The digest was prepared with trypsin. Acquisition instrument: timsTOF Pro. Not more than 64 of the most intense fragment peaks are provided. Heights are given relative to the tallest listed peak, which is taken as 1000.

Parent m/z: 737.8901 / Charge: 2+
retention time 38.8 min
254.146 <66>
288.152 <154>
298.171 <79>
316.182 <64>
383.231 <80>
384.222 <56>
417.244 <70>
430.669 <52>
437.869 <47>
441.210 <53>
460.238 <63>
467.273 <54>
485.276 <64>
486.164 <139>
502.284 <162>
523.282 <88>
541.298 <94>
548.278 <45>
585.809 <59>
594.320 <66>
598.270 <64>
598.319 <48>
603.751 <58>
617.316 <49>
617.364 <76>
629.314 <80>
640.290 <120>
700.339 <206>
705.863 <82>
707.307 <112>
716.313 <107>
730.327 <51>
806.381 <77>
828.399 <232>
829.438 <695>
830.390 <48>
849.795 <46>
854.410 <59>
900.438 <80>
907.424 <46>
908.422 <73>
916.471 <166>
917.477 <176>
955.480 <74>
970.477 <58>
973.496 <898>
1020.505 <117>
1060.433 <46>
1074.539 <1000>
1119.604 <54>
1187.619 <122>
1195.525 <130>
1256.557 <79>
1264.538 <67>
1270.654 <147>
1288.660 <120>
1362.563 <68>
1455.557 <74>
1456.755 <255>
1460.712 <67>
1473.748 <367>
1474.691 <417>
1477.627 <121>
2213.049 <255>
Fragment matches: {"y4": 417.244, "y6": 617.364, "y8": 829.438, "y9": 916.471, "y10": 973.496, "y11": 1074.539, "y12": 1187.619, "y12++": 594.320, "y13": 1288.660, "b3": 288.152, "b5": 502.284, "y10-H2O": 955.480, "y12-NH3++": 585.809, "y13-H2O": 1270.654, "b4-H2O": 383.231, "b6-H2O": 541.298, "internal-IQAA": 384.222, "y9 isotope": 917.477}
Candidates, best first:
1. SVTLTGSPDSIQAAK	99%
Modified residues: none
Elemental formula: C62H107N17O24
Theoretical neutral mass: 1473.7675 Da
Explained intensity: 48%
Bond coverage: 8 of 14
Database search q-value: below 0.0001
Neutral mass: 1473.766 Da
Residues the ladder does not order: S1-V2, P8-D9, S10-I11, Q12-K15